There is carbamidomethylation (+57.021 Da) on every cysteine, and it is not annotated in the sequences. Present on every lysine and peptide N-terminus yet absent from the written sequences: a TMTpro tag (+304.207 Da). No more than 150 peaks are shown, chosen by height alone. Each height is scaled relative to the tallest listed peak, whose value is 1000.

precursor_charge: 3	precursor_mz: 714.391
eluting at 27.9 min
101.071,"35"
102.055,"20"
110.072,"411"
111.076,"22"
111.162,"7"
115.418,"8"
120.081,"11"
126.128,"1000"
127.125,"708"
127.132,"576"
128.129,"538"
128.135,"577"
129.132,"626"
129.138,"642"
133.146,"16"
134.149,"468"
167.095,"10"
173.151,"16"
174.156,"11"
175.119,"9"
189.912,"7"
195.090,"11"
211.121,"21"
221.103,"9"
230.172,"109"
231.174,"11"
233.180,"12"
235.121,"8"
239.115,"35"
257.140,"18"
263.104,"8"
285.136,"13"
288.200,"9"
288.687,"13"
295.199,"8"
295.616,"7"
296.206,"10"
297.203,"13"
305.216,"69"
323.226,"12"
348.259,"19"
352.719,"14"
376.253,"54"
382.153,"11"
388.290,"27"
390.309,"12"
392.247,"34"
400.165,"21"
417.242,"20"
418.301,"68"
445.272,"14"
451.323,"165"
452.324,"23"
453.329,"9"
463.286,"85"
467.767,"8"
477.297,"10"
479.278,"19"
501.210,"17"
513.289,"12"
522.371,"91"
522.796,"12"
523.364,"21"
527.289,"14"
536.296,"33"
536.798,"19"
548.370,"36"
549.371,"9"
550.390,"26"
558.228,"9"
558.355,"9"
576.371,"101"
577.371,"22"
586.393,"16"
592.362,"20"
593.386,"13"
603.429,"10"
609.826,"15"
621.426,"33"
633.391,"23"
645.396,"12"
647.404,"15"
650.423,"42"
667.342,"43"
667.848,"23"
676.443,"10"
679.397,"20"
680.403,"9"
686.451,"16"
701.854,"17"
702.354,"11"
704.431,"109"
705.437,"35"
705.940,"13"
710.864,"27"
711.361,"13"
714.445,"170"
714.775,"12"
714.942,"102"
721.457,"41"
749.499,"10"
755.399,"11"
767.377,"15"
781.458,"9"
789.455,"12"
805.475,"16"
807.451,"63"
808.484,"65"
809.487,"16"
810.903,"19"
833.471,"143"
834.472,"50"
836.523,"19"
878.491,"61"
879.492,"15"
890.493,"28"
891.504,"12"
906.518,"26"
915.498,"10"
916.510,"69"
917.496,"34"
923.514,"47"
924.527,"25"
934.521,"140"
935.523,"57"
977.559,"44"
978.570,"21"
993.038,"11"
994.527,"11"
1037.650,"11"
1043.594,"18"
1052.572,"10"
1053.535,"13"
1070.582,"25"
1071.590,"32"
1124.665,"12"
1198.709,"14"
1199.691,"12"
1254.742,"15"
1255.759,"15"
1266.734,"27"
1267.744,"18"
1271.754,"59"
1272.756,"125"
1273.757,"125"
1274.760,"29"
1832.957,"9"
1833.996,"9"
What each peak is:
451.323: y1
650.423: y3
721.457: y4
808.484: y5
923.514: y6
1070.582: y7
376.253: b1
463.286: b2
576.371: b3
704.431: b4
833.471: b5
934.521: b6
1071.590: b7
536.296: b7++
609.826: b8++
667.342: b9++
710.864: b10++
633.391: y3-NH3
352.719: y4-NH3++
1052.572: y7-H2O
445.272: b2-H2O
558.355: b3-H2O
916.510: b6-H2O
917.496: b6-NH3
527.289: b7-H2O++
701.854: b10-H2O++
348.259: a1
548.370: a3
805.475: a5
211.121: internal TH-CO
221.103: internal TH-H2O
239.115: internal TH
257.140: internal HF-CO
263.104: internal FD
285.136: internal HF
400.165: internal HFD
501.210: internal THFD
101.071: Imm-Q
102.055: Imm-E
110.072: Imm-H
120.081: Imm-F
305.216: intact tag
126.128: tag reporter
127.125: tag reporter
127.132: tag reporter
128.129: tag reporter
128.135: tag reporter
129.132: tag reporter
129.138: tag reporter
133.146: tag reporter
134.149: tag reporter
111.076: Imm-H isotope
452.324: y1 isotope
453.329: y1 2nd isotope
536.798: b7++ isotope
549.371: a3 isotope
577.371: b3 isotope
667.848: b9++ isotope
702.354: b10-H2O++ isotope
705.437: b4 isotope
711.361: b10++ isotope
809.487: y5 isotope
834.472: b5 isotope
935.523: b6 isotope
Matches:
- ASLQETHFDSAQAK [99%]
Modifications: only the fixed ones | Molecular formula: C81[13C]14H151N21[15N]4O30 | Calculated mass: 2140.1410 Da | Share of listed intensity explained: 79% | Bonds covered: 12 of 13 | Precursor neutral mass: 2140.151 Da | Order not shown by the fragments: Q12-A13

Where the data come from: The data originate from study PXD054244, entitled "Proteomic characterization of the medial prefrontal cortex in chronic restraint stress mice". Organism: Mus musculus. Sample details: material: medial prefrontal cortex. Peptides were produced with trypsin as the protease. Acquired on Orbitrap Fusion Lumos.